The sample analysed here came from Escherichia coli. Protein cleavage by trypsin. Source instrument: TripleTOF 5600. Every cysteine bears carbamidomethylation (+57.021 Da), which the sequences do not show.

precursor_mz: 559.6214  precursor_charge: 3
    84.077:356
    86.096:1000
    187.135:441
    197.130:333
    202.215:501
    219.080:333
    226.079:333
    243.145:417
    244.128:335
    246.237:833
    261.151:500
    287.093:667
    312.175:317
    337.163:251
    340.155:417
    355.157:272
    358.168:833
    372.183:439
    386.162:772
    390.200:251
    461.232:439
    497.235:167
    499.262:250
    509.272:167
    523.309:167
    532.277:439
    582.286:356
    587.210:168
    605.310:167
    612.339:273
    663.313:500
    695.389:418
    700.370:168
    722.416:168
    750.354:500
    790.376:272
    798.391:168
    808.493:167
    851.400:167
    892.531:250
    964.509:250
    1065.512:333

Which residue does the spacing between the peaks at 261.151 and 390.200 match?
Observed 129.049, residue mass 129.043, matched to glutamate (E).

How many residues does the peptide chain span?
Residues: 17.

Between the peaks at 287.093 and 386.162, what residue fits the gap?
For a gap of 99.069, the match is valine (V), with residue mass 99.068.

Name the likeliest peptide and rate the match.
N(+0.98)GGGVILTITSMAAENK (strong, 95%)

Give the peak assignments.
[(86.096, "L/I immonium"), (219.080, "int SM"), (243.145, "y2-H2O"), (244.128, "y2-NH3"), (261.151, "y2"), (287.093, "b4"), (372.183, "y3-H2O"), (386.162, "b5"), (390.200, "y3"), (461.232, "y4"), (532.277, "y5"), (612.339, "b7"), (663.313, "y6"), (750.354, "y7"), (851.400, "y8"), (1065.512, "y10")]

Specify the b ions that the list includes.
b4, b5 and b7.

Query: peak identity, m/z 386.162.
Peak m/z 386.162 -> b5: the first 5 residues (NGGGV), charge 1+.

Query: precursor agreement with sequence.
Theoretical m/z 559.6223; mass error -1.6 ppm.